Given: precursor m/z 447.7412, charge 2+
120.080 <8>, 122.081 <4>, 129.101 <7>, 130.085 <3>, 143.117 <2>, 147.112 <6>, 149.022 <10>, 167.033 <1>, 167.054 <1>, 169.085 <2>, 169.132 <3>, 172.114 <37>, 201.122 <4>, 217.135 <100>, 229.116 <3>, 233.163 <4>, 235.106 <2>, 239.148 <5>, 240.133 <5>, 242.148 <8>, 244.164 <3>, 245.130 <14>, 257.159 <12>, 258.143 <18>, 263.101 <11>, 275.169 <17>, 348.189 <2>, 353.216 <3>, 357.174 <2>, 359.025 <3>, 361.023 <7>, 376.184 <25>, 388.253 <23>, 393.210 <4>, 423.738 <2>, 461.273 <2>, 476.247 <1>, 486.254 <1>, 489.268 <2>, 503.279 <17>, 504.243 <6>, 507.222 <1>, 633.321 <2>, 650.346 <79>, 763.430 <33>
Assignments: y1 +K at 147.112; y2 +Q at 275.169; y3 +I at 388.253; y4 +D at 503.279; y5 +F at 650.346; y6 +L at 763.430; b2 +ML at 245.130; b4 +FD at 507.222; y1-H2O at 129.101; y1-NH3 at 130.085; y2-H2O at 257.159; y2-NH3 at 258.143; y4-NH3 at 486.254; y5-NH3 at 633.321; a2 at 217.135; internal-DI-CO at 201.122; internal-DI at 229.116; internal-FD-CO at 235.106; internal-IQ at 242.148; internal-FD at 263.101; internal-DIQ at 357.174; internal-LFD at 376.184; internal-LFDI at 489.268; internal-FDIQ at 504.243; immonium F at 120.080
Candidate: MLFDIQK
Posterior probability: 99%
Other contenders: none in contention
Chemical formula: C41H67N9O11S; Mass error: -0.3 ppm; Bonds covered: 6 of 6; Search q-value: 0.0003; Neutral mass: 893.468 Da

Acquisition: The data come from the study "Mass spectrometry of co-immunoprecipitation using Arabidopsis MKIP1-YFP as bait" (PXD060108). This sample is of Arabidopsis thaliana origin. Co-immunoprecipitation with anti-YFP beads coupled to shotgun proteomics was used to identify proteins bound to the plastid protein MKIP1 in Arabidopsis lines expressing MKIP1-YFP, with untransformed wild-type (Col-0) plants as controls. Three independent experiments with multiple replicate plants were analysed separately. The peptides come from proteins digested with trypsin. Instrument = Q Exactive. The software merged each recognised isotope cluster into one peak at charge 1.